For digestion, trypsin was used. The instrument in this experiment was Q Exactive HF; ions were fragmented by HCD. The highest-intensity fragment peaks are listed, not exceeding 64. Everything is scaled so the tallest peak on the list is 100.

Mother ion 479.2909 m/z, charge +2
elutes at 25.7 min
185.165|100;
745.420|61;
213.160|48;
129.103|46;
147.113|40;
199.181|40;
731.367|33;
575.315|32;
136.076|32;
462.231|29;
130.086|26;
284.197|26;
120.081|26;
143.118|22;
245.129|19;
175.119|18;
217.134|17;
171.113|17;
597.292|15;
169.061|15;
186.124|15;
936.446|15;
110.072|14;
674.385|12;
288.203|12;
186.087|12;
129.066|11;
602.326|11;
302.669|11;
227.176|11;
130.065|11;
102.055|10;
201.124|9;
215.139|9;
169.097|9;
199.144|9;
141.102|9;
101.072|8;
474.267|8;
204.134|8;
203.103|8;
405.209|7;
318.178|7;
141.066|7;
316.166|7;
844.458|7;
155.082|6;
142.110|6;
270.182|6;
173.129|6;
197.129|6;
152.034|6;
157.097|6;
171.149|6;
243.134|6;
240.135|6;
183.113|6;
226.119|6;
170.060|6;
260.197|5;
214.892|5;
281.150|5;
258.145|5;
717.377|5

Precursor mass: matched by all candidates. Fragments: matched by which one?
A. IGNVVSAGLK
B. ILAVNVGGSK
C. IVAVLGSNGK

C, namely IVAVLGSNGK.

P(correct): 0.99
Interpreted peaks:
- 147.11: y1
- 204.13: y2
- 318.18: y3
- 405.21: y4
- 462.23: y5
- 575.32: y6
- 674.39: y7
- 745.42: y8
- 213.16: b2
- 284.20: b3
- 129.10: y1-H2O
- 130.09: y1-NH3
- 186.12: y2-H2O
- 185.17: a2
- 240.14: int(LGS-H2O)
- 258.15: int(LGS)
- 270.18: int(VAV)